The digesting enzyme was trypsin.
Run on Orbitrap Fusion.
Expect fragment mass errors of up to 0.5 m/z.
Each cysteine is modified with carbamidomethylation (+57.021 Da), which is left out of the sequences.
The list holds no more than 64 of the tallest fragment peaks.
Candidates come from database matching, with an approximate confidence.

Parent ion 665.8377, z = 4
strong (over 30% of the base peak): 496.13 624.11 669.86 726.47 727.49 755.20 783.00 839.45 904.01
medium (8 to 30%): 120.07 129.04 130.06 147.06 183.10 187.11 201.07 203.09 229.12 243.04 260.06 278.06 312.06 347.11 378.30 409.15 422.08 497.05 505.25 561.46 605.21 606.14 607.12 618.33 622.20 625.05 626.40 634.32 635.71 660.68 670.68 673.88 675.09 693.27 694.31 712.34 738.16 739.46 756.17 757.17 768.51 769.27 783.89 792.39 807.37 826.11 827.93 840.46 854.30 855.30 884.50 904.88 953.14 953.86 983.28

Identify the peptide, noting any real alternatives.
ISEPM[Oxidation]KLEHWALLLEVMQSMMK (firm)

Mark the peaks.
| m/z | ion |
|---|---|
| 147.06 | y1 |
| 278.06 | y2 |
| 496.13 | y4 |
| 624.11 | y5 |
| 755.20 | y6 |
| 378.30 | y6++ |
| 854.30 | y7 |
| 983.28 | y8 |
| 605.21 | y10++ |
| 201.07 | b2 |
| 634.32 | b10++ |
| 669.86 | b11++ |
| 726.47 | b12++ |
| 783.00 | b13++ |
| 839.45 | b14++ |
| 904.01 | b15++ |
| 129.04 | y1-H2O |
| 260.06 | y2-H2O |
| 607.12 | y5-NH3 |
| 738.16 | y6-NH3 |
| 312.06 | b3-H2O |
| 409.15 | y3 or b4-H2O |
| 497.05 | y4 13C |
| 625.05 | y5 13C |
| 756.17 | y6 13C |

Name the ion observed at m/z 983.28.
The ion at m/z 983.28 is y8, corresponding to the last 8 residues (EVMQSMMK), charge 1+.